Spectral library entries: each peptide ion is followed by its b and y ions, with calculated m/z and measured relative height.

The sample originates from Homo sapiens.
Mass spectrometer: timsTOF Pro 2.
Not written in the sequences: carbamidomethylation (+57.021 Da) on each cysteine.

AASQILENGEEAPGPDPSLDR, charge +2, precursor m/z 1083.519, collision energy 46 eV
230.114 89 b3
403.230 100 y3
471.256 59 b5
584.340 73 b6
587.315 77 y5
702.342 40 y6
713.383 42 b7
799.394 99 y7
827.426 61 b8
856.416 61 y8
953.469 64 y9
1013.490 45 b10
1024.506 32 y10
1142.532 27 b11
1153.548 55 y11
1213.570 46 b12
1339.612 45 y13
1367.644 62 b14
1453.655 51 y14
1695.782 28 y16

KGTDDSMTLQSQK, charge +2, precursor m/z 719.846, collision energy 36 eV
362.203 58 y3
402.198 67 b4
490.262 100 y4
517.225 53 b5
735.298 53 b7
835.434 62 y7
836.345 80 b8
922.466 45 y8
949.430 50 b9
1037.493 53 y9
1077.488 59 b10
1152.520 77 y10
1164.520 31 b11
1253.568 45 y11
1292.579 29 b12
1310.589 10 y12

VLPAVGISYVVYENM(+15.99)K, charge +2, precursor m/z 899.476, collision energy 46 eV
310.213 69 b3
408.191 62 y3
480.318 68 b5
537.234 46 y4
537.340 88 b6
650.424 53 b7
700.297 61 y5
737.456 62 b8
799.365 53 y6
898.434 35 y7
900.519 38 b9
1061.497 50 y8
1148.529 23 y9
1261.613 100 y10
1318.635 50 y11
1488.740 64 y13

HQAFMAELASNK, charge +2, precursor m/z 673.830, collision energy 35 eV
266.125 62 b2
348.188 59 y3
419.225 95 y4
532.309 56 y5
615.271 81 b5
661.352 41 y6
732.389 38 y7
815.350 51 b7
863.429 33 y8
928.435 52 b8
999.472 6 b9
1081.535 53 y10
1086.504 100 b10
1209.593 42 y11

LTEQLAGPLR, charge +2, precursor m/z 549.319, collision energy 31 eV
385.256 62 y3
442.277 59 y4
472.240 56 b4
513.314 100 y5
585.324 28 b5
626.398 82 y6
656.361 57 b6
713.383 21 b7
754.457 78 y7
883.500 58 y8
984.547 12 y9

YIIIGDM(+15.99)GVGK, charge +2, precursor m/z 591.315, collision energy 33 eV
277.155 73 b2
507.260 91 y5
622.286 29 y6
679.308 49 y7
792.392 100 y8
905.476 54 y9

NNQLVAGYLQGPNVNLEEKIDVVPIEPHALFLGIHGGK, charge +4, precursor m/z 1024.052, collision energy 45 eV
357.152 77 b3
470.236 100 b4
568.320 41 y6
569.304 51 b5
640.341 45 b6
697.363 24 b7
793.446 44 y15(2+)
828.473 32 y8
842.980 46 y16(2+)
860.426 34 b8
973.510 41 b9
1199.660 20 y22(2+)
1246.705 17 y12
1256.202 50 y23(2+)

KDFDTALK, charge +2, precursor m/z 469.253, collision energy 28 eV
244.129 24 b2
260.197 18 y2
391.198 15 b3
432.282 46 y4
506.225 24 b4
547.309 30 y5
607.272 24 b5
678.309 31 b6
694.377 63 y6
791.393 69 b7
809.404 100 y7

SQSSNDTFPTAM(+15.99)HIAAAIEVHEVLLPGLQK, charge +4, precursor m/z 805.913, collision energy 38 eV
216.098 53 b2
542.330 68 y5
567.338 100 y10(2+)
619.232 68 b6
655.414 50 y6
737.935 34 y13(2+)
768.498 55 y7
773.454 73 y14(2+)
808.972 42 y15(2+)
867.348 22 b8
867.566 53 y8
996.609 25 y9
1133.668 12 y10
1177.649 43 y22(2+)
1359.220 81 y25(2+)

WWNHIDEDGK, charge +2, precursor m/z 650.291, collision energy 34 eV
319.161 100 y3
487.209 32 b3
563.231 70 y5
813.374 53 y7
927.417 52 y8
1096.448 50 b8